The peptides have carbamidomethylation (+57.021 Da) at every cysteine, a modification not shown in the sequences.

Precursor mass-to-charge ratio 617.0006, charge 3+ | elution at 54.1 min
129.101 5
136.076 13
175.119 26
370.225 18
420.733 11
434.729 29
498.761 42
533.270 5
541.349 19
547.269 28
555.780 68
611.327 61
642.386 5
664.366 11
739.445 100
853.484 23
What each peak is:
- y1 +R, 175.119
- y5, 541.349
- y6 +T, 642.386
- y7 +P, 739.445
- y7²⁺, 370.225
- y8 +N, 853.484
- b5, 664.366
- b7²⁺ +GF, 434.729
- b8²⁺ +Q, 498.761
- b9²⁺ +N, 555.780
- b9-NH3²⁺, 547.269
- precursor-NH3³⁺, 611.327
Candidate: KRNQHGFQNPTGPVIR
Estimated confidence: 0.90
PTMs: none
Elemental formula: C80H129N29O22
Calculated mass: 1847.9867 Da
Bond coverage: 7 of 15
Protein: Translation initiation factor IF-2 (infB, Q88DV7)
Position in protein: 250-265
Neutral mass: 1847.980 Da
Stretches of unproven order: K1-H5, G6-F7, G12-I15

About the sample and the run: The sample derives from Pseudomonas putida KT2440. Recorded for this sample: strain: PaW85 (KT2440 isogenic); material: whole cells; genotype: truA deletion; medium: M9 glucose + casamino acids; time: mid-log phase. Digest: trypsin. MS/MS acquired on LTQ Orbitrap XL.